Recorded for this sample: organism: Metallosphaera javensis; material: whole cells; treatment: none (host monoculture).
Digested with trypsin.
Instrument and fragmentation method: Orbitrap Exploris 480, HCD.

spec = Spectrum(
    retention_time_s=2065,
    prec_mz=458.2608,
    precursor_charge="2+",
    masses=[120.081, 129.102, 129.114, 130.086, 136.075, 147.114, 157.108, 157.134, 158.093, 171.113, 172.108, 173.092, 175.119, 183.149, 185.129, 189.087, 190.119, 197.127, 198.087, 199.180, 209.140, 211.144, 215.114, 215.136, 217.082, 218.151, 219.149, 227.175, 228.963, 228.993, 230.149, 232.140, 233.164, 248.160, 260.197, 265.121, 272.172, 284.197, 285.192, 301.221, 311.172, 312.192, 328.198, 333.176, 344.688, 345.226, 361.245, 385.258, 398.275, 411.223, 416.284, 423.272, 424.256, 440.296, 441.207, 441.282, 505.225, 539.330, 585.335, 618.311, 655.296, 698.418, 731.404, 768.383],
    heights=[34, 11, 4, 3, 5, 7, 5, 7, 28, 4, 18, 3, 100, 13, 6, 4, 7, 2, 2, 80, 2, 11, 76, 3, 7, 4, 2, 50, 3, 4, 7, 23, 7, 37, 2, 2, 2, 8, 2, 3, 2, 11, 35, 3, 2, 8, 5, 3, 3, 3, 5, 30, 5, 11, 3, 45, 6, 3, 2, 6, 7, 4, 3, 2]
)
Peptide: ALIIGDDAK
Match confidence: very likely, 90%
Modifications: none
Chemical formula: C40H70N10O14
Explained intensity: 7%
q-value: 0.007
Marked peaks: y1-H2O 129.10; y1 147.11; a2 157.13; y5 505.23; b2 185.13; y6 618.31; y2 218.15; y7 731.40; y1-NH3 130.09; y3 333.18